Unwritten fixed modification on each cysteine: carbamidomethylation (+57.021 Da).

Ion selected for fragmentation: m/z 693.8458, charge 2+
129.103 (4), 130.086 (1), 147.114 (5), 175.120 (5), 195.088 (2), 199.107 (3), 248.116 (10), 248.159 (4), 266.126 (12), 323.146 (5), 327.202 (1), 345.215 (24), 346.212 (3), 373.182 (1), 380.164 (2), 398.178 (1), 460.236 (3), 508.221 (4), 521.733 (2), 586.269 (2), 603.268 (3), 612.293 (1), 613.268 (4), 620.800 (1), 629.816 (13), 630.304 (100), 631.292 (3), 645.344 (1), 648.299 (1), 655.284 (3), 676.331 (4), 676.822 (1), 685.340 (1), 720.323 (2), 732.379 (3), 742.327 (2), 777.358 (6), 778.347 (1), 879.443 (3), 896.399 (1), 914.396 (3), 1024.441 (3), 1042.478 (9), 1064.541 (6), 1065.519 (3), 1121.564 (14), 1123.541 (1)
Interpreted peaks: 147.114 y1 +K | 248.159 y2 +T | 345.215 y3 +P | 460.236 y4 +D | 645.344 y6 +GK | 732.379 y7 +S | 879.443 y8 +F | 1064.541 y11 +GGA | 1121.564 y12 +G | 629.816 y13++ +H | 266.126 b3 +GAH | 323.146 b4 +G | 380.164 b5 +G | 508.221 b7 +GA | 655.284 b8 +F | 742.327 b9 +S | 1042.478 b12 +GKD | 521.733 b12++ | 620.800 b14++ +PT | 129.103 y1-H2O | 130.086 y1-NH3 | 327.202 y3-H2O | 248.116 b3-H2O | 1024.441 b12-H2O | 685.340 prec-NH3++ | 195.088 internal-HG | 199.107 internal-PT
Assignment: GAHGGGAFSGKDPTK (near certain, 99%)
Modifications: none | Formula: C59H91N19O20 | Theoretical neutral mass: 1385.6688 Da | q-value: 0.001 | Precursor neutral mass: 1385.677 Da | Peptide ends: one end was not made by the enzyme

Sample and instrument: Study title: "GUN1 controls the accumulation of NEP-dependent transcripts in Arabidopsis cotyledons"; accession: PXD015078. The sample originates from Arabidopsis thaliana. The sample: strain: Col-0; genotype: wild type; material: seedlings (cotyledons); treatment: lincomycin; time: 6 days after sowing; extract: soluble protein fraction. Proteins were cut into peptides with trypsin. Instrument | Q Exactive.